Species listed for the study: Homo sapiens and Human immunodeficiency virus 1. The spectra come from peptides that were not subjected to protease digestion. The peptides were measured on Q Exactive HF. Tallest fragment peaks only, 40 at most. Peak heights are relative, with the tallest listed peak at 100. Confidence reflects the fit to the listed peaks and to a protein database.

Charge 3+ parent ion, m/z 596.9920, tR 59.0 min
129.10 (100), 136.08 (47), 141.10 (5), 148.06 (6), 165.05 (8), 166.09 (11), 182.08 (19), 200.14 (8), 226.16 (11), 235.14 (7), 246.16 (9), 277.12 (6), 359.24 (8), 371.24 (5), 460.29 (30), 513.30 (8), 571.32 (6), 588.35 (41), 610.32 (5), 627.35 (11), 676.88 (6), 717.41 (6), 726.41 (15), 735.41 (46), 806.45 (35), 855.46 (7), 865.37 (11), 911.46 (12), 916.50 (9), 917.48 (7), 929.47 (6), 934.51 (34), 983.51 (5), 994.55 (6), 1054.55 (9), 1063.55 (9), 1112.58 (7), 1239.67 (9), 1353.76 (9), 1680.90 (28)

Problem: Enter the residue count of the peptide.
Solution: The peptide has 16 residues.

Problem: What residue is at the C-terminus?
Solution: Residue: arginine (R).

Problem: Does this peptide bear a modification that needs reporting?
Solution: No.

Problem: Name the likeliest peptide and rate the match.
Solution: AKEAINVEQAFQTIAR
Posterior probability: 0.98

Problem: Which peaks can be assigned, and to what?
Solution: b2 200.14 | y2 246.16 | y3 359.24 | y4 460.29 | b5 513.30 | y5-NH3 571.32 | y5 588.35 | b6-NH3 610.32 | b6 627.35 | y6-H2O 717.41 | b7 726.41 | y6 735.41 | y7 806.45 | b8 855.46 | y8-H2O 916.50 | y8-NH3 917.48 | y8 934.51 | b9 983.51 | b10 1054.55 | y9 1063.55

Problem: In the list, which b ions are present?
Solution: b2, b5, b6, b7, b8, b9 and b10.

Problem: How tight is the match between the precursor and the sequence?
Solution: The theoretical m/z is 596.9916, which gives an error of +0.7 ppm.

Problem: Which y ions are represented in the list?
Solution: y2, y3, y4, y5, y6, y7, y8 and y9.

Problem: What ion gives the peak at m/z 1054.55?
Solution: The peak at m/z 1054.55 comes from b10, that is, the first 10 residues (AKEAINVEQA), charge 1+.